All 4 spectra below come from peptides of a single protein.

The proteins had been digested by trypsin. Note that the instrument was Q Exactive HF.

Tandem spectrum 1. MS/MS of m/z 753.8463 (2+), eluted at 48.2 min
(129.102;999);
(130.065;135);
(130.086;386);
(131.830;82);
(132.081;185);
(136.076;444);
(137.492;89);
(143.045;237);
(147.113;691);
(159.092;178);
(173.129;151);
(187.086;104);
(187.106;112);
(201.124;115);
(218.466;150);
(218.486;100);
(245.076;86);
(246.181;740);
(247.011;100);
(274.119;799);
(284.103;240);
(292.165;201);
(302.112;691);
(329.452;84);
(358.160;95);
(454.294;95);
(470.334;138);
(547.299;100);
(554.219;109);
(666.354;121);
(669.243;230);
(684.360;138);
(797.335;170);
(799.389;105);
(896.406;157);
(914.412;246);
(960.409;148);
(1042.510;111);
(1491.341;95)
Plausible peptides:
* DWYKDDHSVDVK	0.99
Fragment annotation: 129.102 [y1-H2O]; 274.119 [a2]; 246.181 [y2]; 147.113 [y1]; 302.112 [b2]; 136.076 [immonium Y]; 130.086 [y1-NH3]; 914.412 [y8]; 284.103 [b2-H2O]; 292.165 [internal YK]; 159.092 [immonium W]; 896.406 [y8-H2O]; 684.360 [y6]; 666.354 [y6-H2O]; 187.106 [internal SV]; 1042.510 [y9]; 799.389 [y7]; 547.299 [y5]

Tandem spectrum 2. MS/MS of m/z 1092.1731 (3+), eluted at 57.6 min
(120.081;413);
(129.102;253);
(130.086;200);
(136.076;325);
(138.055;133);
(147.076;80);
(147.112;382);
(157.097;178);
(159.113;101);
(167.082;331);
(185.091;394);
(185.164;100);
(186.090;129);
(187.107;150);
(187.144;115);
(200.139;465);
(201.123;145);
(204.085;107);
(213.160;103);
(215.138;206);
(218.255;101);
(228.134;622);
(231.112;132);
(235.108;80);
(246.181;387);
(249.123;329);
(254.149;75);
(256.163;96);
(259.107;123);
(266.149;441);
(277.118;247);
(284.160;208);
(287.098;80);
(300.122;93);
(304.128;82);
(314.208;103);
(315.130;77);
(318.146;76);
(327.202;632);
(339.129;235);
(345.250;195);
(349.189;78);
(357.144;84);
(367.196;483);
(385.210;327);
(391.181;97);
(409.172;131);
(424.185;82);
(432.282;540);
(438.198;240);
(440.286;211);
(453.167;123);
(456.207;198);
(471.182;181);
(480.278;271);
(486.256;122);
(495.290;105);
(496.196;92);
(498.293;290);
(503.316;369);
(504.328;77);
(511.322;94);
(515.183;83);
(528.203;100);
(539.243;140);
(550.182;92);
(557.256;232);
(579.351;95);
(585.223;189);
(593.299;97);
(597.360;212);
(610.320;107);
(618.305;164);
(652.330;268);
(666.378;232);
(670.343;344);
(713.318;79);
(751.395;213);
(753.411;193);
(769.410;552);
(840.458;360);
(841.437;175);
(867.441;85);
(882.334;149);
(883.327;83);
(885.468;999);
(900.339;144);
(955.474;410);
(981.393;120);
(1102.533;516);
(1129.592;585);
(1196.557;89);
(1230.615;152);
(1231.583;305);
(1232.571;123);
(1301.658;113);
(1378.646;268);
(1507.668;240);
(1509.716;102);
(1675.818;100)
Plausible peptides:
* GDPSVTLVGGPSGNDGGNSVEFEFDSSYASVVK	0.99
Fragment annotation: 327.202 [internal LVGG]; 769.410 [b8]; 432.282 [y4]; 1102.533 [y10]; 266.149 [internal PSV-H2O]; 120.081 [immonium F]; 955.474 [y9]; 246.181 [y2]; 147.112 [y1]; 503.316 [y5]; 840.458 [y8]; 670.343 [b7]; 385.210 [internal PSVT]; 136.076 [immonium Y]; 1231.583 [y11]; 498.293 [internal PSVTL]; 652.330 [b7-H2O]; 1378.646 [y12]; 129.102 [y1-H2O]; 438.198 [b5-H2O]; 1507.668 [y13]; 339.129 [b4-H2O]; 557.256 [b6]; 666.378 [y6]; 751.395 [b8-H2O]; 597.360 [internal PSVTLV]; 284.160 [internal PSV]; 130.086 [y1-NH3]; 456.207 [b5]; 345.250 [y3]; 753.411 [y7]; 471.182 [internal PSGND]; 539.243 [b6-H2O]; 409.172 [internal SSYA]; 314.208 [internal VTL]; 1675.818 [y15-H2O]; 528.203 [internal PSGNDG]; 300.122 [internal DPS]; 357.144 [b4]; 424.185 [internal FEF]; 287.098 [internal GND]

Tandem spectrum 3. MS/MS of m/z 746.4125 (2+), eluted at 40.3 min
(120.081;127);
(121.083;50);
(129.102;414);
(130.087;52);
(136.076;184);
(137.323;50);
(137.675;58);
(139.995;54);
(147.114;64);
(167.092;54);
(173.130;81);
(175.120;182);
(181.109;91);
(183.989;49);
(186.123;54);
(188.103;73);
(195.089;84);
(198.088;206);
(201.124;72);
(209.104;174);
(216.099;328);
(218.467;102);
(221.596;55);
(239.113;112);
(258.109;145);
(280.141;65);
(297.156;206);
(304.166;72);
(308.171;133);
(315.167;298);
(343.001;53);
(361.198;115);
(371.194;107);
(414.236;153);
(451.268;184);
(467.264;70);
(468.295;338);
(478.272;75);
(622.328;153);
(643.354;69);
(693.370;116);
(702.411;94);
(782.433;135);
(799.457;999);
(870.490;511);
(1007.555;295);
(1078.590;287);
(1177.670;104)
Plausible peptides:
* NTVVAHAPPHPPVR	0.99
Fragment annotation: 799.457 [y7]; 870.490 [y8]; 468.295 [y4]; 216.099 [b2]; 315.167 [b3]; 1007.555 [y9]; 1078.590 [y10]; 297.156 [b3-H2O]; 198.088 [b2-H2O]; 451.268 [y4-NH3]; 175.120 [y1]; 209.104 [internal AH]; 414.236 [b4]; 622.328 [b6]; 782.433 [y7-NH3]; 308.171 [internal VAH]; 693.370 [b7]; 1177.670 [y11]; 702.411 [y6]; 181.109 [internal AH-CO]; 173.130 [internal TV-CO]; 188.103 [a2]; 201.124 [internal TV]; 467.264 [b5-H2O]; 280.141 [internal AHA]

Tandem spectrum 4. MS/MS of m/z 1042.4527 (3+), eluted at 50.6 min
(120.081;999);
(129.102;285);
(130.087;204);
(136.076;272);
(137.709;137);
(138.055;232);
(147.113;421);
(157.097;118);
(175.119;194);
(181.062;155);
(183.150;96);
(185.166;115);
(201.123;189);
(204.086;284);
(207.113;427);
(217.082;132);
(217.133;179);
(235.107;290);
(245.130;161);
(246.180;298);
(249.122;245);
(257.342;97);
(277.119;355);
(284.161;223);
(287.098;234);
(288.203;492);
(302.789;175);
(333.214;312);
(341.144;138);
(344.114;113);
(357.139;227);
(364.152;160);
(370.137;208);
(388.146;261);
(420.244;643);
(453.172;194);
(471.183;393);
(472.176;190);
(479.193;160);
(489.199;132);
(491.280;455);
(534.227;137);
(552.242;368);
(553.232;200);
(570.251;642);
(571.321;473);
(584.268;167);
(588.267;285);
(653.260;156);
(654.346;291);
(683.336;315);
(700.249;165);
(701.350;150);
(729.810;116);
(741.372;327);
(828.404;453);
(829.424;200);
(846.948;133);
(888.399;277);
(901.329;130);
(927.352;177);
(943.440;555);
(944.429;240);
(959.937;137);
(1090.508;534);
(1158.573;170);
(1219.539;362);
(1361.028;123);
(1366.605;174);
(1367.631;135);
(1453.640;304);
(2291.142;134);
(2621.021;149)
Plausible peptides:
* GGGDTTVIGGPSGDDGGNSASFEFDSSYASSVK	0.99
Fragment annotation: 120.081 [immonium F]; 420.244 [y4]; 570.251 [b7-H2O]; 943.440 [y9]; 1090.508 [y10]; 491.280 [y5]; 828.404 [y8]; 207.113 [internal SF-CO]; 147.113 [y1]; 471.183 [b6-H2O]; 1219.539 [y11]; 277.119 [internal FE]; 741.372 [y7]; 683.336 [b8-H2O]; 333.214 [y3]; 1453.640 [y13]; 246.180 [y2]; 654.346 [y6]; 235.107 [internal SF]; 129.102 [y1-H2O]; 588.267 [b7]; 136.076 [immonium Y]; 388.146 [b5]; 249.122 [internal FE-CO]; 287.098 [b4]; 357.139 [internal PSGD]; 370.137 [b5-H2O]; 130.087 [y1-NH3]; 201.123 [internal TV]; 1366.605 [y12]; 364.152 [internal SFE]; 701.350 [b8]; 217.082 [internal DT]; 489.199 [b6]

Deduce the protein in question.
GPI anchored protein, putative (AFUA_4G09600, Q4WPK6, Aspergillus fumigatus).

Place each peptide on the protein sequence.
NTVVAHAPPHPPVR (72-85), GDPSVTLVGGPSGNDGGNSVEFEFDSSYASVVK (150-182), GGGDTTVIGGPSGDDGGNSASFEFDSSYASSVK (336-368), DWYKDDHSVDVK (369-380).

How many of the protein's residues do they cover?
92 of 980 residues covered (9%).